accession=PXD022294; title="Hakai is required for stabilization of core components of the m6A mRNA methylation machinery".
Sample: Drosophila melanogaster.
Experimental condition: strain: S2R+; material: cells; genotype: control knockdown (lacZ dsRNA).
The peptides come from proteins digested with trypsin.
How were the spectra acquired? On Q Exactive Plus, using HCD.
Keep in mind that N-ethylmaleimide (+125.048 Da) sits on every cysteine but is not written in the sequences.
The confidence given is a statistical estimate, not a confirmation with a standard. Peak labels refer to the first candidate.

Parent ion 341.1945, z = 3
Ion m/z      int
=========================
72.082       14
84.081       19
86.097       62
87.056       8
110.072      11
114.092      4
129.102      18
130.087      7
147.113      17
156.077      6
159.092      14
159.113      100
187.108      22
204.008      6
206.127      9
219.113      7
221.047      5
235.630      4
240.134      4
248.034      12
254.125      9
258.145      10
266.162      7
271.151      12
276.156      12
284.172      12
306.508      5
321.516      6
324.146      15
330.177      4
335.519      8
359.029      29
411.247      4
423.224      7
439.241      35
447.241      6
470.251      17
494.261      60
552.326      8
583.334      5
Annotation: {"84.081": "Imm-K-NH3", "86.097": "Imm-L/I", "87.056": "a1", "110.072": "Imm-H", "129.102": "y1-H2O", "130.087": "y1-NH3", "147.113": "y1", "159.092": "Imm-W", "235.630": "y3^2+", "254.125": "b2-NH3", "266.162": "y2-H2O", "271.151": "b2", "284.172": "y2", "335.519": "p-NH3^3+", "411.247": "a4", "439.241": "b4", "470.251": "y3", "552.326": "b5", "583.334": "y4"}
Sequence: NRPALWHK, very high
PTMs: none | Chemical formula: C47H72N16O10 | Intensity explained: 45% | Cleavages seen: 5 of 7 | Protein: Protein purity of essence (poe, Q9VLT5) | Precursor neutral mass: 1020.562 Da